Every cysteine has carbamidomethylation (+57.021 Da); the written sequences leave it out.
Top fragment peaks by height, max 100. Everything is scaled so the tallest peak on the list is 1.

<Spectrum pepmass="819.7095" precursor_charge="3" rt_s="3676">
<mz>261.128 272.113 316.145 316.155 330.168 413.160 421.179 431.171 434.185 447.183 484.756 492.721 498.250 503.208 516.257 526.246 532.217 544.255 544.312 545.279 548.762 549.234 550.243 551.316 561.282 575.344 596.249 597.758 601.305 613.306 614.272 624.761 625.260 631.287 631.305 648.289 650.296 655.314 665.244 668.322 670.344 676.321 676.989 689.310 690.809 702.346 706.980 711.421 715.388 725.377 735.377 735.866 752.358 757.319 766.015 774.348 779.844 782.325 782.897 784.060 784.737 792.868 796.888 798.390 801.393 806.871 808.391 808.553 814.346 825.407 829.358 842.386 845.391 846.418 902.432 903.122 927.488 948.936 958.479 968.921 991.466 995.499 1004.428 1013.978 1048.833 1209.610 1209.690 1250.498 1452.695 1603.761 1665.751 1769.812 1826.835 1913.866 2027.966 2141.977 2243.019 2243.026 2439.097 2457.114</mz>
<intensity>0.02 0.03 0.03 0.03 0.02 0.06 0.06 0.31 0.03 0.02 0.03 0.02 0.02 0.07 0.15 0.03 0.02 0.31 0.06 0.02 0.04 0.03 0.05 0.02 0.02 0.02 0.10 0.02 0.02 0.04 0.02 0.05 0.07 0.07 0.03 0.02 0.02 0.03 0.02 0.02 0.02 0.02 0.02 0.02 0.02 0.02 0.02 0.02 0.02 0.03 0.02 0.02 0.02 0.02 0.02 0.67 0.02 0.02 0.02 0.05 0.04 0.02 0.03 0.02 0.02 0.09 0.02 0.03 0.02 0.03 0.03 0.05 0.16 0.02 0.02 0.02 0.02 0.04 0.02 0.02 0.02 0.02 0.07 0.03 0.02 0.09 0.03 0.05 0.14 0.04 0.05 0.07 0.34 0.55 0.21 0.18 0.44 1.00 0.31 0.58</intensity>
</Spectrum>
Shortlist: {"Q[Deamidated]VSDISGLTHGVGWCAPQQGACK": 0.60}
Measured neutral mass: 2456.107 Da
Peak labels:
ion	m/z
precursor	2457.11
y18	1913.87
y17	1826.84
b5	544.26
b4	431.17
y20	2141.98
y16	1769.81
internal VGWC	503.21
b6	631.29
b4-H2O	413.16
y8-NH3	842.39
b11++	548.76
y18-NH3++	948.94
b3	316.15
b5-H2O	526.25
y19++	1013.98
b9	902.43
b8	801.39
b6-NH3	614.27

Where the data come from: The protein sample was treated with trypsin for digestion.